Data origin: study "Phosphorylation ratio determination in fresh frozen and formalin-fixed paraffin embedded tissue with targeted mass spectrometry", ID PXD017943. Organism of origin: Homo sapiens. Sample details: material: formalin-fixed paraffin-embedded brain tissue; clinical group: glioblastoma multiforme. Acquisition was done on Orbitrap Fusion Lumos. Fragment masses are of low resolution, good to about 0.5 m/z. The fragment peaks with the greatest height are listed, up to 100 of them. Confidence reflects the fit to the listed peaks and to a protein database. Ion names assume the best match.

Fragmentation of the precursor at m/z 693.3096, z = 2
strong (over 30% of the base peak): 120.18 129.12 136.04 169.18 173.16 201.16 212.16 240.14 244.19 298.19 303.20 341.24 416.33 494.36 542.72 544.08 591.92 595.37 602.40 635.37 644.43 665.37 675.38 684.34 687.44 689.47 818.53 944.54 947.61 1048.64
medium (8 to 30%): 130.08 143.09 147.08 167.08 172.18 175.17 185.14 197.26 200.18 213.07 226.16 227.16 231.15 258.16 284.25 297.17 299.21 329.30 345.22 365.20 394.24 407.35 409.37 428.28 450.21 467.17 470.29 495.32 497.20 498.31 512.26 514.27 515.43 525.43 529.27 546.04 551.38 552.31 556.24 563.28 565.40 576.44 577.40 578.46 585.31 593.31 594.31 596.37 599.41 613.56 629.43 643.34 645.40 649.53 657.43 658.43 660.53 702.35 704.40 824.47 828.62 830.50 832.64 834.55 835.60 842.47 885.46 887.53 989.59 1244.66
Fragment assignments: y1 (175.17), y3 (303.20), y4 (416.33), y5 (602.40), y6 (689.47), y7 (818.53), y8 (947.61), y9 (1048.64), b3-98 (240.14), b4-98 (341.24), b5-98 (470.29), b6-98 (599.41), precursor-98^2 (644.43), precursor-18^2 (684.34)
Interpretation: AS(ph)VTEESWLGAR
How sure: moderate
Runners-up: ASVT(ph)EESWLGAR, very weak
The fragments leave the site open.